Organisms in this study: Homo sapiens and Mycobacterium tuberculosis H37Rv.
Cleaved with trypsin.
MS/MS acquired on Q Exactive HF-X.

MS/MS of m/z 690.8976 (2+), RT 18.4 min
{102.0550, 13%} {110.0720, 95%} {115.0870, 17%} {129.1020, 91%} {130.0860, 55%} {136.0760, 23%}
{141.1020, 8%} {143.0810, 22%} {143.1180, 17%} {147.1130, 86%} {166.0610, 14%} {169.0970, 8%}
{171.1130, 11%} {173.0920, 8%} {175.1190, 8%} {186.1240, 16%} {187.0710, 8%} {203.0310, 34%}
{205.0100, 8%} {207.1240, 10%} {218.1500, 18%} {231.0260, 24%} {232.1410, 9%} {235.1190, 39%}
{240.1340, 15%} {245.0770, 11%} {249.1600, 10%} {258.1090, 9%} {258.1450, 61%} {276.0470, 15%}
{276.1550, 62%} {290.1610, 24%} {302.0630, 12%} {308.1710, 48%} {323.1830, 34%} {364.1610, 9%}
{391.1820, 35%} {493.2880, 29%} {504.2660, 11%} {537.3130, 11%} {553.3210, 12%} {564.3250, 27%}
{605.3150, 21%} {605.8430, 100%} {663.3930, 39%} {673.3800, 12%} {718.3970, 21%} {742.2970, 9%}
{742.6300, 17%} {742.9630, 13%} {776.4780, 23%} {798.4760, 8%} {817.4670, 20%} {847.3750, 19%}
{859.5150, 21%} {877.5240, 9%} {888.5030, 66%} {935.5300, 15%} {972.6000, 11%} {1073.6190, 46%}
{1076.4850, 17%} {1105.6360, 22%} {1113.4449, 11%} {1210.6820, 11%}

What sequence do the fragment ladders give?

A neutral mass of 1379.781 Da follows from the precursor at m/z 690.8976 with charge 2+.

y series | from C-terminus | start H2O + H+ (19.018):
y1 147.1130: +128.0952 = K
y2 276.1550: +129.0420 = E
y3 391.1820: +115.0270 = D
y4 504.2660: +113.0840 = L/I
y5 605.3150: +101.0490 = T
y6 718.3970: +113.0820 = L/I
y7 817.4670: +99.0700 = V
y8 888.5030: +71.0360 = A
y9 1073.6190: +185.1160 = K(+57.02)
y10 1210.6820: +137.0630 = H
Interval from the last y ion to the full peptide (MH+): 170.11 = possibly A + V, or G + L/I

b ions in order from the N-terminus, measured from a proton (1.007):
b2 171.1130: +170.1057 = possibly A + V, or G + L/I
b3 308.1710: +137.0580 = H
b4 493.2880: +185.1170 = K(+57.02)
b5 564.3250: +71.0370 = A
b6 663.3930: +99.0680 = V
b7 776.4780: +113.0850 = L/I
b8 877.5240: +101.0460 = T
b10 1105.6360: +228.1120 = possibly D + L/I, or E + V, or M + P
MH+ less water exceeds the last b ion by 257.14, corresponding to possibly E + K, or R + T

Partial sequence: [gap 170.1057]HK[+57.0215]AVLTLDEK. Read L as L or I.

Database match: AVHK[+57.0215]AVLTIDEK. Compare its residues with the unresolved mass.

AV accounts for the 170.1057 gap (calc. 170.106).
Peptide mass: 1379.777 Da (calculated).

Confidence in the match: good, 90%
Peaks accounted for:
imm. E: 102.0550
imm. H: 110.0720
y1-H2O: 129.1020
y1-NH3: 130.0860
a2: 143.1180
y1: 147.1130
b2: 171.1130
internal DE: 245.0770
y2-H2O: 258.1450
y2: 276.1550
b3-H2O: 290.1610
b3: 308.1710
internal HK[+57.0215]: 323.1830
y3: 391.1820
b4: 493.2880
y4: 504.2660
y9++: 537.3130
b10++: 553.3210
b5: 564.3250
y5: 605.3150
y10++: 605.8430
b6: 663.3930
y6: 718.3970
b7: 776.4780
y7: 817.4670
b8-H2O: 859.5150
b8: 877.5240
y8: 888.5030
b9-H2O: 972.6000
y9: 1073.6190
b10: 1105.6360
y10: 1210.6820